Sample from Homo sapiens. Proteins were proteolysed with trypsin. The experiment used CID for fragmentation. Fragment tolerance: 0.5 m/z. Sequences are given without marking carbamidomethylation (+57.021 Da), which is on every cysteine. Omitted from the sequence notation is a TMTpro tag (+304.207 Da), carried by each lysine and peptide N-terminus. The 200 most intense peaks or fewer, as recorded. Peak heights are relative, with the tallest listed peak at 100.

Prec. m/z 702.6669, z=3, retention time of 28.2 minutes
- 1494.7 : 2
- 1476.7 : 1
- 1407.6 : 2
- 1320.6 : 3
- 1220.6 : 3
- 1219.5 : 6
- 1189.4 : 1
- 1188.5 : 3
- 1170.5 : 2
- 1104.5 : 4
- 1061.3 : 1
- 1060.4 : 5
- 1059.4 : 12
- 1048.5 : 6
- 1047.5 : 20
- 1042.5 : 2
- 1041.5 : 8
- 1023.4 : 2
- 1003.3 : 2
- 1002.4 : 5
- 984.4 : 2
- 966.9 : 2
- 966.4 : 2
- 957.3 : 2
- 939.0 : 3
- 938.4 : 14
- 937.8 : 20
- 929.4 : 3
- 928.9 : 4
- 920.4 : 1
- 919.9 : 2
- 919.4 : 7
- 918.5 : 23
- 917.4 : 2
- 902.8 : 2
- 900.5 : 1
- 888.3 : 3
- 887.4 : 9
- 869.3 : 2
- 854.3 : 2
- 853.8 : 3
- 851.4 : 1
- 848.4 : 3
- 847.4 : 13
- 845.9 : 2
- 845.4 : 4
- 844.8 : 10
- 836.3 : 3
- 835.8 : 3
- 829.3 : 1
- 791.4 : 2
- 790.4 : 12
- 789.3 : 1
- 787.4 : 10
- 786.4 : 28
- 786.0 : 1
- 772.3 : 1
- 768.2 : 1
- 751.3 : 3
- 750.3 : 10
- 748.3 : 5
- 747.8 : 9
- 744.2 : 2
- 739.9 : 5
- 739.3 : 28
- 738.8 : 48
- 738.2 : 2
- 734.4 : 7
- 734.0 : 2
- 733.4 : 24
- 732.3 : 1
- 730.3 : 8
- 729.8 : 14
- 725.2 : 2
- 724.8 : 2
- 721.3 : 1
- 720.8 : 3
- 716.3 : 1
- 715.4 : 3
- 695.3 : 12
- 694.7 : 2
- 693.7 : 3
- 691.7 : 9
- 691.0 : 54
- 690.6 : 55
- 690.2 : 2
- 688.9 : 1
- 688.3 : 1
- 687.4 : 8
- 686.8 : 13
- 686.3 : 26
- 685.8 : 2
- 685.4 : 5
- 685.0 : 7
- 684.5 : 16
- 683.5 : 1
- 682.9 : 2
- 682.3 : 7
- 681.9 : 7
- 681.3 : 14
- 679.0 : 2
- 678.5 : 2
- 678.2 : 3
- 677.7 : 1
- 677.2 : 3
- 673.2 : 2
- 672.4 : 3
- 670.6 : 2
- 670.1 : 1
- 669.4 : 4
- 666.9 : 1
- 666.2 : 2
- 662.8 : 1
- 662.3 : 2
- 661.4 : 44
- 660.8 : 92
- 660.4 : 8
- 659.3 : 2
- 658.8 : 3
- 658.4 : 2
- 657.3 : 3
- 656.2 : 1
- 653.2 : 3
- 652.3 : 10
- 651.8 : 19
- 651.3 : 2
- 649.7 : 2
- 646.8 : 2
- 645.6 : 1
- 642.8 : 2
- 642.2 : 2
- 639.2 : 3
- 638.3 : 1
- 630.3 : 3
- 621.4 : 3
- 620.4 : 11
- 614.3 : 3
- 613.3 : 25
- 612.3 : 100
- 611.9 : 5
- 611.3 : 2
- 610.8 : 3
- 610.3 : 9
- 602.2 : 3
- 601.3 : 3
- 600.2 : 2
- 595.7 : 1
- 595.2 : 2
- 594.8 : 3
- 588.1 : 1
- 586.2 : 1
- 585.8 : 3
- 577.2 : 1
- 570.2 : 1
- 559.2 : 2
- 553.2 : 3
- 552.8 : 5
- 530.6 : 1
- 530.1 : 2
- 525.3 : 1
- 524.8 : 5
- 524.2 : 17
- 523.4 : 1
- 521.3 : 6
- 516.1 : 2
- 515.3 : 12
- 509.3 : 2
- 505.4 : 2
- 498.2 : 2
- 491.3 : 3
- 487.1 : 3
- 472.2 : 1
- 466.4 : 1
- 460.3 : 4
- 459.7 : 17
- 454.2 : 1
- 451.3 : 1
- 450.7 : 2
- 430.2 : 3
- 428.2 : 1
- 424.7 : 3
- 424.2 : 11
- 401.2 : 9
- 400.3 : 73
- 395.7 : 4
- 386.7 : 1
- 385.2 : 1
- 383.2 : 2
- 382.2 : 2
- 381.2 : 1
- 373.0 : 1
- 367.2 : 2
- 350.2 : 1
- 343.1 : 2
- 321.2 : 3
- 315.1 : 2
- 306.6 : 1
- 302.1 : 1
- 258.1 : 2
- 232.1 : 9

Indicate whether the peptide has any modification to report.
Nope.

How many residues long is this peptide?
It contains 19 residues.

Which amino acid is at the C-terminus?
Arginine, R.

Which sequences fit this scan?
1. GEELGGAEGDTSSPDPAGR - 99%

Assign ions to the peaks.
232.1 y2; 382.2 y4-H2O; 400.3 y4; 401.2 y4 M+1; 424.2 b6 2+; 459.7 b7 2+; 491.3 b2; 515.3 y5; 516.1 y5 M+1; 524.2 b8 2+; 552.8 b9 2+; 594.8 y12 2+; 610.3 b10 2+; 612.3 y6; 613.3 y6 M+1; 620.4 b3; 621.4 b3 M+1; 630.3 y13 2+; 651.8 b11-H2O 2+; 658.8 y14 2+; 660.8 b11 2+; 681.3 y7-H2O; 695.3 b12-H2O 2+; 715.4 b4-H2O; 716.3 b4-H2O M+1; 733.4 b4; 738.8 b13-H2O 2+; 747.8 b13 2+; 786.4 y8; 787.4 y8 M+1; 790.4 b5; 791.4 b5 M+1; 847.4 b6; 848.4 b6 M+1; 887.4 y9; 888.3 y9 M+1; 918.5 b7; 919.4 b7 M+1; 937.8 b17 2+; 1002.4 y10; 1003.3 y10 M+1; 1041.5 y11-H2O; 1047.5 b8; 1048.5 b8 M+1; 1059.4 y11; 1060.4 y11 M+1; 1104.5 b9; 1188.5 y12; 1189.4 y12 M+1; 1219.5 b10; 1220.6 b10 M+1; 1320.6 b11; 1494.7 b13

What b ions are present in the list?
b2, b3, b4, b5, b6, b7, b8, b9, b10, b11, b13 and b17.

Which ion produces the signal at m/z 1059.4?
Identity of m/z 1059.4: y11 - the last 11 residues (GDTSSPDPAGR), charge 1+.

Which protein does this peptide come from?
Capping protein, Arp2/3 and myosin-I linker protein 2 (CARMIL2, Q6F5E8), residues 1145 to 1163.